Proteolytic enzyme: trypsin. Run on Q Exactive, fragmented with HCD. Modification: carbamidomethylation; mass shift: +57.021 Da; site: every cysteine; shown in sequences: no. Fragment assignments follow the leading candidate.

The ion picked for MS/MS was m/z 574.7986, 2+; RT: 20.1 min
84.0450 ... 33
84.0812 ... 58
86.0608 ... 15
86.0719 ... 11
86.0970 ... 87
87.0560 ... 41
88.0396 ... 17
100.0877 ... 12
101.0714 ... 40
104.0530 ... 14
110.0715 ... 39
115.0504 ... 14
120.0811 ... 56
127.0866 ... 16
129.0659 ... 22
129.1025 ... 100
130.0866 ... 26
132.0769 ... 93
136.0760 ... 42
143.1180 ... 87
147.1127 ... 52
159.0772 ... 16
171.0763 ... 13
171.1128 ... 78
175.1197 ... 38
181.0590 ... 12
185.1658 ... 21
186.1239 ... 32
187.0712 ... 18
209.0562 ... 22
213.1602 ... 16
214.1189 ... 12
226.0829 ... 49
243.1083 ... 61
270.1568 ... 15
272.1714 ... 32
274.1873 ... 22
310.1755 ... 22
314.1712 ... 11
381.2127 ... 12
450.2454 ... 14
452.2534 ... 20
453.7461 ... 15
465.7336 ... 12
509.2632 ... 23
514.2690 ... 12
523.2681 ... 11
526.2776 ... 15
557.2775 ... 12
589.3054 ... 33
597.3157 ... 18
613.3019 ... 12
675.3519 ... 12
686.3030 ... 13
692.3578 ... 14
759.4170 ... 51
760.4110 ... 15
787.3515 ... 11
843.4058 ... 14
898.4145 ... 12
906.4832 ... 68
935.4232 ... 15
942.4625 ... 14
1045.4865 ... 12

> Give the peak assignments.
mz,ion
147.1127,y1 +K
310.1755,y2 +Y
381.2127,y3 +A
452.2534,y4 +A
589.3054,y5 +H
759.4170,y7 +GI
906.4832,y8 +F
453.7461,y8^2+
243.1083,b2 +NQ
129.1025,y1-H2O
130.0866,y1-NH3
509.2632,y9-NH3^2+
226.0829,b2-NH3
87.0560,a1
84.0450,immonium Q-NH3
84.0812,immonium K-NH3
86.0970,immonium L/I
101.0714,immonium Q
110.0715,immonium H
120.0811,immonium F
136.0760,immonium Y

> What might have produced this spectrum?
  NQFGIHAAYK: high, 99%

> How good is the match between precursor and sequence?
Error +4.5 ppm vs. calculated m/z 574.7960.

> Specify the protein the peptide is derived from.
Carbamoyl phosphate synthase large chain (carB, B0M8Z5, Anaerostipes caccae), residues 512 to 521.

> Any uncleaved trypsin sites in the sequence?
Missed cleavages: none.

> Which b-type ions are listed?
b2.